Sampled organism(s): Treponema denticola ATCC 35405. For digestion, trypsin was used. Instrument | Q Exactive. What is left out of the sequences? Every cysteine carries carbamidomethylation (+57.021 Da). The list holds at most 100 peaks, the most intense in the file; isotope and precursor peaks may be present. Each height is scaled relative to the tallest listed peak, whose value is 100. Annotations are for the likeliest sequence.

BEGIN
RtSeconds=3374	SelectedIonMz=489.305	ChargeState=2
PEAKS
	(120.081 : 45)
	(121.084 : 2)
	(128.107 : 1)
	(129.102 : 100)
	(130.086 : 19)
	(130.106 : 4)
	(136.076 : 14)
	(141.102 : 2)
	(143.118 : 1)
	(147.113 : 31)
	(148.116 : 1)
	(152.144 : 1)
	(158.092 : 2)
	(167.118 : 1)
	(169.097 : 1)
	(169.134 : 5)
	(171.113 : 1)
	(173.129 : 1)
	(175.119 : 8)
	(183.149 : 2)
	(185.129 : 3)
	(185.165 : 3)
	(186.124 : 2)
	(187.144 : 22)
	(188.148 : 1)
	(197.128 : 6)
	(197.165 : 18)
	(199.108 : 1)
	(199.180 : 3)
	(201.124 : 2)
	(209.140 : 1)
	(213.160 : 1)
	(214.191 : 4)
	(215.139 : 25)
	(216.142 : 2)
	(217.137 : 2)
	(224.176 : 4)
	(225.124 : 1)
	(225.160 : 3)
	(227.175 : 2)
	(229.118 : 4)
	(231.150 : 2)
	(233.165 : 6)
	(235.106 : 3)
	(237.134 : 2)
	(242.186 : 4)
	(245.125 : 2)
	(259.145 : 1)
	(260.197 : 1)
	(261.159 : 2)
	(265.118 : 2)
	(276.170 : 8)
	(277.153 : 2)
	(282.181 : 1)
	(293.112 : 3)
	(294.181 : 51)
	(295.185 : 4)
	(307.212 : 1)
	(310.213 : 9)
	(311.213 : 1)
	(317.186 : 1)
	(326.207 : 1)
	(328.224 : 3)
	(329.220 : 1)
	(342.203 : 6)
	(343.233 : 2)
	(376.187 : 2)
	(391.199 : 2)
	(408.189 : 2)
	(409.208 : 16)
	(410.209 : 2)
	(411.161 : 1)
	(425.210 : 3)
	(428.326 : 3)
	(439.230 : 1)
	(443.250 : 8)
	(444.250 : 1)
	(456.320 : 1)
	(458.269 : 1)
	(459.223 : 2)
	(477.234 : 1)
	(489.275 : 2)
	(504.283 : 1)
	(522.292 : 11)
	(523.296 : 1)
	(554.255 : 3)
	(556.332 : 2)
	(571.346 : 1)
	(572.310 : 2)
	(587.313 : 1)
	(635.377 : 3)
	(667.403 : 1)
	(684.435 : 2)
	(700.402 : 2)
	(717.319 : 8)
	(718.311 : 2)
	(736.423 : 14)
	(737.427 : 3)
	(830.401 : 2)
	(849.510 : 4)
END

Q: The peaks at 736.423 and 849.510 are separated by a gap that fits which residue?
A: The gap is 113.087, which matches leucine or isoleucine (L/I), residue mass 113.084.

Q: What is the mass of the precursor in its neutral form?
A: A neutral mass of 976.595 Da follows from (m/z − 1.00728) × 2.

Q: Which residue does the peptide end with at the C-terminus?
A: Lysine, written K.

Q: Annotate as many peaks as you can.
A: 147.113 y1 | 294.181 y2 | 409.208 y3 | 522.292 y4 | 635.377 y5 | 736.423 y6 | 849.510 y7 | 242.186 b2 | 343.233 b3 | 456.320 b4 | 684.435 b6 | 129.102 y1-H2O | 130.086 y1-NH3 | 276.170 y2-H2O | 277.153 y2-NH3 | 391.199 y3-H2O | 504.283 y4-H2O | 224.176 b2-H2O | 225.160 b2-NH3 | 326.207 b3-NH3 | 667.403 b6-NH3 | 214.191 a2 | 428.326 a4 | 310.213 internal-ITI-H2O | 328.224 internal-ITI | 342.203 internal-IID | 376.187 internal-IDF | 443.250 internal-TIID | 489.275 internal-IIDF | 120.081 Imm-F | 121.084 Imm-F M+1 | 130.106 y1-H2O M+1 | 148.116 y1 M+1 | 295.185 y2 M+1 | 311.213 internal-ITI-H2O M+1 | 410.209 y3 M+1 | 444.250 internal-TIID M+1 | 523.296 y4 M+1 | 737.427 y6 M+1

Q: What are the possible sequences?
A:
  KITIIDFK (99%)

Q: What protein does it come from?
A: DNA-directed RNA polymerase subunit beta (rpoB, Q73JJ7), residues 277 to 284.